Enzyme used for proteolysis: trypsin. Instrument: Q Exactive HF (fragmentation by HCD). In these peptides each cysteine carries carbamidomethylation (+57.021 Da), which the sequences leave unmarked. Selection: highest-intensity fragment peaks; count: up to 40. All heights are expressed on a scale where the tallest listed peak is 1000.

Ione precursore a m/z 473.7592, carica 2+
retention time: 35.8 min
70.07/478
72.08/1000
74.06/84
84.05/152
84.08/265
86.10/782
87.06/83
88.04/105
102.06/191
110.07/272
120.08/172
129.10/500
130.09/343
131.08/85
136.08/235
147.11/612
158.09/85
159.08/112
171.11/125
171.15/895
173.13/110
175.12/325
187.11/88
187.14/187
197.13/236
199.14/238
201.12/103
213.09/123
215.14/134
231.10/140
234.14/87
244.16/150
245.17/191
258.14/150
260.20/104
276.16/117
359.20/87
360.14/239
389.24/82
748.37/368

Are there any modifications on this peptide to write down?
No, there is none to report.

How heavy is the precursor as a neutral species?
Take the m/z, subtract 1.00728, multiply what remains by 2, and you get 945.504 Da.

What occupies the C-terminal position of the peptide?
K (lysine).

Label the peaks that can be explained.
  147.11 y1
  276.16 y2
  389.24 y3
  748.37 y6
  199.14 b2
  129.10 y1-H2O
  130.09 y1-NH3
  258.14 y2-H2O
  171.15 a2
  173.13 internal VT-CO
  201.12 internal VT
  213.09 internal TE-H2O
  231.10 internal TE
  360.14 internal TEE
  72.08 imm(V)
  74.06 imm(T)
  84.05 imm(E-H2O)
  84.08 imm(K-NH3)
  86.10 imm(L/I)
  102.06 imm(E)

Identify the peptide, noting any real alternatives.
VVTEEIEK
Reliability: 0.98
Other contenders: none close

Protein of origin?
Putative ATP-dependent RNA helicase T26G10.1 (T26G10.1, P34580, Caenorhabditis elegans), residues 28 to 35.

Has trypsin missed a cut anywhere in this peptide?
None present.

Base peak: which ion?
m/z 72.08 = imm(V); the immonium ion of valine.